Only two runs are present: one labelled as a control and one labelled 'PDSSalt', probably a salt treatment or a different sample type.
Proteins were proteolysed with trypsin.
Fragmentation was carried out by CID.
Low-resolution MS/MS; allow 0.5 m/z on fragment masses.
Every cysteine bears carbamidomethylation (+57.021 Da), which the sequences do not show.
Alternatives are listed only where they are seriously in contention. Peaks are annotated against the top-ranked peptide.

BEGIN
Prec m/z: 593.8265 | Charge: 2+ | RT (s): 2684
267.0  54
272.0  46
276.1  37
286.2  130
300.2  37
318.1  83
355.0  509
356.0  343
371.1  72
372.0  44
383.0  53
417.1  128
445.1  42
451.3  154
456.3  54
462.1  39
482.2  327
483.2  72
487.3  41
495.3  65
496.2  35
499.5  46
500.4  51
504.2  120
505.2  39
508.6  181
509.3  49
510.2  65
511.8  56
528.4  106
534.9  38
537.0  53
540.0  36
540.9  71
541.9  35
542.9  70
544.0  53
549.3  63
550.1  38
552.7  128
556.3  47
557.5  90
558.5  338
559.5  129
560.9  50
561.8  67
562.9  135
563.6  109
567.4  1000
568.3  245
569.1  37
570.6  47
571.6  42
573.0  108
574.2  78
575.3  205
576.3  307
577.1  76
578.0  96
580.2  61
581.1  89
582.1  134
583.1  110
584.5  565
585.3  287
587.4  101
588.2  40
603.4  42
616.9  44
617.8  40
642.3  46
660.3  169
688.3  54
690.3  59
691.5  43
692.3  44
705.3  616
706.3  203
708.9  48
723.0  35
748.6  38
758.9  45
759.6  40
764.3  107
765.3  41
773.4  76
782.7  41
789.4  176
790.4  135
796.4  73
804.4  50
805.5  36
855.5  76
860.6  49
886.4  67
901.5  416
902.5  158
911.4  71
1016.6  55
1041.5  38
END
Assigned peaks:
495.3,y4
705.3,y6
804.4,y7
901.5,y8
451.3,y8^2
1016.6,y9
286.2,b3
482.2,b5
692.3,b7
855.5,b8
584.5,precursor-H2O^2
483.2,b5 isotope
706.3,y6 isotope
902.5,y8 isotope
Putative IDs:
#1 LGDPVPLYANK [confident, 99%]
Modified residues: none
Molecular formula: C55H87N13O16
Theoretical neutral mass: 1185.6394 Da
Intensity explained: 26%
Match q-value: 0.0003